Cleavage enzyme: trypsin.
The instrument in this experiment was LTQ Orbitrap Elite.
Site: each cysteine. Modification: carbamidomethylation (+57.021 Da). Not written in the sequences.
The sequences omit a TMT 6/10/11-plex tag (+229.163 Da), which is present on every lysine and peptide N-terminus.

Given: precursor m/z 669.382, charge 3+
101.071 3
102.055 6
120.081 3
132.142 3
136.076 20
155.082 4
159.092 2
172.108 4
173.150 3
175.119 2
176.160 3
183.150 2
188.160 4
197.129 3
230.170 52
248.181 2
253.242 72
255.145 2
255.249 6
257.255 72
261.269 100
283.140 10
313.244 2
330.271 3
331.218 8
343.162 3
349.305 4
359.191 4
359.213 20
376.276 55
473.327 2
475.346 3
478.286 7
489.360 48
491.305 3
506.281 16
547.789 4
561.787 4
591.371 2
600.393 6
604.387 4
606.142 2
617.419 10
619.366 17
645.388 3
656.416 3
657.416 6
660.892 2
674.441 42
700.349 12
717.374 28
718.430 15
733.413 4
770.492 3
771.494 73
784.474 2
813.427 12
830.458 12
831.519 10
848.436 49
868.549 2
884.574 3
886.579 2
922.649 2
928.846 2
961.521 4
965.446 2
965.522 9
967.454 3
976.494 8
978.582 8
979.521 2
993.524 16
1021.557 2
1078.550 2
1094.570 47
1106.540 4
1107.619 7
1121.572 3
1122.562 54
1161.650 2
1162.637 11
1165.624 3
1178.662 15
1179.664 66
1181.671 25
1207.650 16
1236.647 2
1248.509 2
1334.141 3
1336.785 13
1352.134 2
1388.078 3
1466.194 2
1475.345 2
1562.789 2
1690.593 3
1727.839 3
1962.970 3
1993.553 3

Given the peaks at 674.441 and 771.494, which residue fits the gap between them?
The gap equals 97.053 and corresponds to proline (P), which has a residue mass of 97.053.

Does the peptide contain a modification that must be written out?
No.

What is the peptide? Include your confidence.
{"RESDLYELPGQLK": "99%"}

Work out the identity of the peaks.
Q immonium at 101.07, E immonium at 102.06, Y immonium at 136.08, cleaved tag at 230.17, int PGQ at 283.14, b4^2 at 359.19, y1 at 376.28, y2 at 489.36, b7^2 at 561.79, y3-NH3 at 600.39, y3 at 617.42, y9^2 at 645.39, y4-NH3 at 657.42, y4 at 674.44, b4-NH3 at 700.35, b4 at 717.37, y5 at 771.49, b5-NH3 at 813.43, b5 at 830.46, y6 at 884.57, a6 at 965.52, b6-NH3 at 976.49, b6 at 993.52, a7 at 1094.57, b7 at 1122.56
Probable co-eluting peptide: EFINDIK, charge 2, m/z 668.90; its peaks: b2 at 506.28, y3 at 604.39, b3 at 619.37, y4 at 718.43, b4 at 733.41, y5 at 831.52, b5 at 848.44, b6 at 961.52, y6 at 978.58